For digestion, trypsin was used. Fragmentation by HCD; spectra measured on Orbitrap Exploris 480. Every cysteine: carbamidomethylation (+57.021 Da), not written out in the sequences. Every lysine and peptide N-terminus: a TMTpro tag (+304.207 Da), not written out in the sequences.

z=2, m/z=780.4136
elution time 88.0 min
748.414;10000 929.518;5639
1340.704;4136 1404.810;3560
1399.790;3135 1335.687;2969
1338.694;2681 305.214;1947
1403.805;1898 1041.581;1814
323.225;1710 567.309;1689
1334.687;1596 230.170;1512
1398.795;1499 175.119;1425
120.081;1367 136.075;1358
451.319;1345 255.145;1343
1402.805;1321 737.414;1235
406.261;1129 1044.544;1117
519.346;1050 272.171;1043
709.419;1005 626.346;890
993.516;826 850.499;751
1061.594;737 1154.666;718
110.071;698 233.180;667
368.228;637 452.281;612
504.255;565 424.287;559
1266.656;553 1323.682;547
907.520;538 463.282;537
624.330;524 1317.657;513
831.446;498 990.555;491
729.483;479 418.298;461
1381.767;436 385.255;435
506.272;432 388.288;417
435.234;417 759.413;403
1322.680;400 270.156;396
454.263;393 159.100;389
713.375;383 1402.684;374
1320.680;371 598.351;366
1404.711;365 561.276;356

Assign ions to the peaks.
175.119: y(1) | 272.171: y(2) | 435.234: y(3) | 506.272: y(4) | 993.516: y(9) | 452.281: b(1) | 567.309: b(2) | 624.330: b(3) | 737.414: b(4) | 850.499: b(5) | 907.520: b(6) | 255.145: y(2)-NH3 | 759.413: y(7)-CH4SO | 929.518: y(9)-CH4SO | 1044.544: y(10)-CH4SO | 990.555: b(7)-CH4SO | 1061.594: b(8)-CH4SO | 424.287: a(1) | 709.419: a(4) | 748.414: precursor-CH4SO 2+ | 120.081: Imm-F | 136.075: Imm-Y | 305.214: tag ion

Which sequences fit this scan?
FDGILGM[Oxidation]AYPR
P(correct): 0.99